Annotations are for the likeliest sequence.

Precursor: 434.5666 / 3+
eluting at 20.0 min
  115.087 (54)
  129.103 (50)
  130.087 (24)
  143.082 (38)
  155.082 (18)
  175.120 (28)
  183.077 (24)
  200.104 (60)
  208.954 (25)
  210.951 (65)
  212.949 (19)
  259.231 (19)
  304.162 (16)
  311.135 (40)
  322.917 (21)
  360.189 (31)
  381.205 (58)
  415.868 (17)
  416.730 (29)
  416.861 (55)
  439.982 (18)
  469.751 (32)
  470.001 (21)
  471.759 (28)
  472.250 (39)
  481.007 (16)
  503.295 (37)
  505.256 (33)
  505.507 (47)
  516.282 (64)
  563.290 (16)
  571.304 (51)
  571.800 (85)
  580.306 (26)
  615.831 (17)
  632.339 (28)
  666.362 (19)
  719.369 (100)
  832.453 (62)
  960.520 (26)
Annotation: 175.120 = y(1), 304.162 = y(2), 503.295 = y(4), 632.339 = y(5), 719.369 = y(6), 360.189 = y(6)^2, 832.453 = y(7), 416.730 = y(7)^2, 960.520 = y(8), 516.282 = y(9)^2, 580.306 = y(10)^2, 615.831 = y(11)^2, 143.082 = b(2), 471.759 = y(8)-H2O^2, 472.250 = y(8)-NH3^2, 571.304 = y(10)-H2O^2, 571.800 = y(10)-NH3^2, 115.087 = a(2), 200.104 = internal AQ
ID: AAQAQLSEAKER
Posterior probability: 0.99
Could also be: -
Modifications: none
Precursor mass error: +3.4 ppm
Share of listed intensity explained: 56%
Source protein: Intraflagellar transport protein 57 homolog (IFT57, Q9NWB7)
Position in protein: 320-331
Taxon: Homo sapiens
Observed mass: 1300.678 Da
Order not shown by the fragments: A9-K10

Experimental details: Source species: Homo sapiens. Digested with trypsin. Which fragmentation method? HCD.